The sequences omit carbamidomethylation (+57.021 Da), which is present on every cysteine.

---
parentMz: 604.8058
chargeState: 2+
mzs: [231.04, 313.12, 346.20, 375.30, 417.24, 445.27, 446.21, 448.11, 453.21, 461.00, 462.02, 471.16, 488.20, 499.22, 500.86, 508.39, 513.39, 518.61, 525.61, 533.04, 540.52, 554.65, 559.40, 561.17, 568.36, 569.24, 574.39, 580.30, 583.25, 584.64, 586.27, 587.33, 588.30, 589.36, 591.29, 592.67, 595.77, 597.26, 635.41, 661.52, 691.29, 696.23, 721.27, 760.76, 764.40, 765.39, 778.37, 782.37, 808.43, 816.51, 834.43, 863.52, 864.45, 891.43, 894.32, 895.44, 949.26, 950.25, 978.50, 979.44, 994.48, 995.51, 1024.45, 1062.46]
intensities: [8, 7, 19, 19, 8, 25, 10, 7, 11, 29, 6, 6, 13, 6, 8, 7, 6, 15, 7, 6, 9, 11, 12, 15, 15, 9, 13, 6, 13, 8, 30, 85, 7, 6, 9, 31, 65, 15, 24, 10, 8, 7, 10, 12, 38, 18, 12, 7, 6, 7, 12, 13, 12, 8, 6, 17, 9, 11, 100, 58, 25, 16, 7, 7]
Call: TEDVEFIDIK, 99%
PTMs: none
Theoretical neutral mass: 1207.5972 Da
Mass error: -0.2 ppm
Bond coverage: 7 of 9
Precursor neutral mass: 1207.597 Da
Peak annotations:
375.30	y3
488.20	y4
635.41	y5
764.40	y6
863.52	y7
978.50	y8
231.04	b2
346.20	b3
445.27	b4
574.39	b5
721.27	b6
834.43	b7
1062.46	b9
816.51	b7-18
417.24	a4
595.77	precursor-18^2
446.21	b4 13C
765.39	y6 13C
979.44	y8 13C

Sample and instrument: Organism: Ceratopteris richardii. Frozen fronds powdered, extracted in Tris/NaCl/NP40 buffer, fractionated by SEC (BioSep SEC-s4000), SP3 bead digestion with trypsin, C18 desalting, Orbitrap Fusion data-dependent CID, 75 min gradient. Sample details: run type: fraction series; material: frond extract; extract: native extract, size exclusion chromatography. For digestion, trypsin was used. Mass spectrometer used: Orbitrap Fusion. Fragment masses are of low resolution, good to about 0.5 m/z.